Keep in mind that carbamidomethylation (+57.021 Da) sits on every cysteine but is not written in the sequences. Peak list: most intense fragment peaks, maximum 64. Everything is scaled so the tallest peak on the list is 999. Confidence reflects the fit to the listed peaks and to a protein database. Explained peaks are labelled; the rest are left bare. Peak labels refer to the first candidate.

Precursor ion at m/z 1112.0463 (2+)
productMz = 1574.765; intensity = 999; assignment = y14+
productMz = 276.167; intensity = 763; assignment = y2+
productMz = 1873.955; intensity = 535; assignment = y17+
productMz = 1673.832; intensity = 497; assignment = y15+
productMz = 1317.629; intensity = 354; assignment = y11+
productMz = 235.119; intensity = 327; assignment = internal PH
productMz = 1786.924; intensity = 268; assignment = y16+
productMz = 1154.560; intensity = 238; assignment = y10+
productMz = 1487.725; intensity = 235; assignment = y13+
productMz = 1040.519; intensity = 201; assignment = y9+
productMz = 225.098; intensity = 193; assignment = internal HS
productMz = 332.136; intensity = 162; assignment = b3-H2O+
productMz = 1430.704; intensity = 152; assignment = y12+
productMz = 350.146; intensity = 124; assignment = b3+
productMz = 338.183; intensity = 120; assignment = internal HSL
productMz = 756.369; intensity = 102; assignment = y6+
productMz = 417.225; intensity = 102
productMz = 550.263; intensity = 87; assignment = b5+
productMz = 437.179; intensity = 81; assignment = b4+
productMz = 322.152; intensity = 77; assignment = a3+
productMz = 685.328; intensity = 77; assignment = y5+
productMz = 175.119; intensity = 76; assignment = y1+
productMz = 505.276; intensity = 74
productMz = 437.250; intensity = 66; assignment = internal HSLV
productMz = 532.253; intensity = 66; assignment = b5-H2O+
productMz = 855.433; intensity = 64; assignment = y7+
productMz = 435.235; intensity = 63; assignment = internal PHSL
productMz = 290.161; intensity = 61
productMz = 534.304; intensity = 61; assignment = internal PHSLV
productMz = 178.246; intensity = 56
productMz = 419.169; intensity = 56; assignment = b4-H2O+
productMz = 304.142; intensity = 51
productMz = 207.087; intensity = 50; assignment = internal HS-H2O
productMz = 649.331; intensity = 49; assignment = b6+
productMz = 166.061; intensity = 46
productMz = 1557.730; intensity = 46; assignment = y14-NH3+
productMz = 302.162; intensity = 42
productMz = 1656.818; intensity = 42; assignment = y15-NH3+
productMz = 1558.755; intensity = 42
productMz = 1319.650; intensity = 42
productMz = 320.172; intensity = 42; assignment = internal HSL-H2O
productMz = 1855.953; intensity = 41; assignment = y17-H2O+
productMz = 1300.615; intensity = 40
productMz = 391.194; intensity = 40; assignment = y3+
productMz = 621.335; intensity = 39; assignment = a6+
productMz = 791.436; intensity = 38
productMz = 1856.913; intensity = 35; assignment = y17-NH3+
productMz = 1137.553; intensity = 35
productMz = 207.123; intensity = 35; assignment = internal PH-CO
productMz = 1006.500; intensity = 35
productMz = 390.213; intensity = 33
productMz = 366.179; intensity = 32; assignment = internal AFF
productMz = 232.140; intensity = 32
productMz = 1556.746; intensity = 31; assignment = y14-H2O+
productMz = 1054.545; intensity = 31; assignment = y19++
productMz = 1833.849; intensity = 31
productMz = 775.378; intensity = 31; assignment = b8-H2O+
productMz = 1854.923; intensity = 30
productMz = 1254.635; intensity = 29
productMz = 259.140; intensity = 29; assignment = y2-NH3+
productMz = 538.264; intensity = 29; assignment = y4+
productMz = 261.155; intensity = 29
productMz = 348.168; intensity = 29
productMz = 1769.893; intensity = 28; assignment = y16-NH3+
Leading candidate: DPHSLVSGLYNGQVAFFDTR
Estimated probability: 0.99
Modifications: none; Elemental formula: C100H147N27O31; Calculated mass: 2222.0756 Da; Intensity explained: 88%; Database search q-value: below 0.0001; Order taken from the database: P2-H3, G12-Q13

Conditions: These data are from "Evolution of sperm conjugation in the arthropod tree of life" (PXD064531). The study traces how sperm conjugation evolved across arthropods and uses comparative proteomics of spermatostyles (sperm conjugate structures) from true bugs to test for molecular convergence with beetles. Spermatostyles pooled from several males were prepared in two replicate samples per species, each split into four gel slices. Sample conditions: organism: Cuerna striata; material: spermatostyles (pooled from several males); extract: SDS-PAGE gel slice, in-gel tryptic digest; fraction: gel slice 3. Cleavage enzyme: trypsin. The data come from Orbitrap Fusion Lumos.